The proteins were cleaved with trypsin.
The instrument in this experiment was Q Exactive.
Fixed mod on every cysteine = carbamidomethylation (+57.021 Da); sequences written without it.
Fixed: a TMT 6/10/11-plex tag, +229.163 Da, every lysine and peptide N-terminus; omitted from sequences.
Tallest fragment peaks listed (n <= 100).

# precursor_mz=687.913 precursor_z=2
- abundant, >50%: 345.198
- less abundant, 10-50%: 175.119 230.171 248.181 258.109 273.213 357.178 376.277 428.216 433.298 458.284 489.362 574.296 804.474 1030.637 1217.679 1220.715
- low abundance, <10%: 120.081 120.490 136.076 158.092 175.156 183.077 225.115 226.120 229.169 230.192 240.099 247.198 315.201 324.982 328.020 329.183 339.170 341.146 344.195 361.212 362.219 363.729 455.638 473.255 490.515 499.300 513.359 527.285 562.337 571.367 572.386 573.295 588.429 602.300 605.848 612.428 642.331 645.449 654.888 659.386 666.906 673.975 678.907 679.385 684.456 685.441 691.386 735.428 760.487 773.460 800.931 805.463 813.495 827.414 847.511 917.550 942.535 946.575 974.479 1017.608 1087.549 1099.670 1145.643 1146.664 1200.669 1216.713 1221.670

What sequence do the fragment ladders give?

The precursor is at m/z 687.913, its charge is 2+, and its neutral mass is 1373.811 Da.

The y-ion series, read from the C-terminus, with a start of 19.018 (water plus a proton):
y1 376.277: +357.259 = K(+229.16)
y2 433.298: +57.021 = G
y3 562.337: +129.039 = E
y4 691.386: +129.049 = E
y5 804.474: +113.088 = L/I
y6 917.550: +113.076 = L/I
y7 1030.637: +113.087 = L/I
Step from the last y ion to MH+: 344.18 = tentatively D, after taking off the terminal +229.16

b ions read from the N-terminal end; the starting point is a proton (1.007):
b1 345.198: +344.191 = tentatively D, after taking off the terminal +229.16
b2 458.284: +113.086 = L/I
b3 571.367: +113.083 = L/I
b4 684.456: +113.089 = L/I
b5 813.495: +129.039 = E
b6 942.535: +129.040 = E
Remaining mass between the last b ion and MH+ - H2O: 414.27 = possibly G + K(+229.16) (order not shown)

These singly charged ions give only part of the sequence: [344.191]LLLEEGK. Mass does not tell L from I, so L stands for either.

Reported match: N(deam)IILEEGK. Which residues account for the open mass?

(tmt)-N(deam) accounts for the 344.191 gap (calc. 344.190).
The whole peptide comes to 1373.817 Da, against 1373.811 measured.

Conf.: near certain
Fragment matches:
230.171 → intact tag
345.198 → b1+
376.277 → y1+
433.298 → y2+
458.284 → b2+
562.337 → y3+
571.367 → b3+
678.907 → precursor-H2O++
684.456 → b4+
691.386 → y4+
804.474 → y5+
813.495 → b5+
917.550 → y6+
942.535 → b6+
1030.637 → y7+